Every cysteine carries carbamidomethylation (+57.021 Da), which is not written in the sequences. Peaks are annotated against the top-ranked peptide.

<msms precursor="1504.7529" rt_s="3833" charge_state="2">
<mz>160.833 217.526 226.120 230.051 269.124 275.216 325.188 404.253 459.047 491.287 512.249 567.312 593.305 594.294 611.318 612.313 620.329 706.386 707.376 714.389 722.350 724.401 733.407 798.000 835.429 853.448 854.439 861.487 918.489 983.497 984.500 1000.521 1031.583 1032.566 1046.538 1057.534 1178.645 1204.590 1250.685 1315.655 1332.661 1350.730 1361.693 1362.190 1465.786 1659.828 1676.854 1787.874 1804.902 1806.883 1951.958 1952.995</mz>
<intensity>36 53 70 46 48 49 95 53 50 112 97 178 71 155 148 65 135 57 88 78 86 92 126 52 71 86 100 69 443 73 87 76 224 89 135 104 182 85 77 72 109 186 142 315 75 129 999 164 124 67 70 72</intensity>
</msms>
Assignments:
- 404.25: y4
- 491.29: y5 +S
- 620.33: y6 +Q(deam)
- 733.41: y7 +L
- 918.49: y9 +GQ
- 1031.58: y10 +L
- 1178.65: y11 +F
- 1350.73: y13 +TA
- 1676.85: y16 +PND
- 1804.90: y17 +Q
- 1951.96: y18 +F
- 1361.69: y26^2
- 512.25: b6
- 611.32: b7 +V
- 724.40: b8 +L
- 853.45: b9 +E
- 1000.52: b10 +F
- 1057.53: b11 +G
- 1204.59: b12 +F
- 1332.66: b13 +Q
- 1659.83: y16-17
- 1787.87: y17-17
- 269.12: b3-18
- 593.31: b7-18
- 594.29: b7-17
- 706.39: b8-18
- 707.38: b8-17
- 835.43: b9-18
- 983.50: b10-17
- 1315.66: b13-17
- 226.12: internal QP
- 325.19: internal PGAV
- 567.31: internal PGAVLE
- 984.50: b10-17+i
- 1362.19: y26^2+i
Sequences that fit: {"ATNPGAVLEFGFQPNDTAFLGQLQ(deam)SSGIK": "99%"}
Modifications: deamidation on Q24; Intensity explained: 81%; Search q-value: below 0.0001; Protein match: Leucine-specific-binding protein (livK, A0A0D8FQH3); Position in protein: 238-266; Taxon: Ferrimicrobium acidiphilum; Observed mass: 3007.491 Da; Order taken from the database: A1-N3, P4-A6, P14-D16, T17-A18, G21-Q22, S26-K29

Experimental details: Taxonomy: Ferrimicrobium acidiphilum DSM 19497. Recorded for this sample: strain: DSM 19497; material: cells. Protease used: trypsin. Instrument: Orbitrap Fusion (fragmentation by HCD).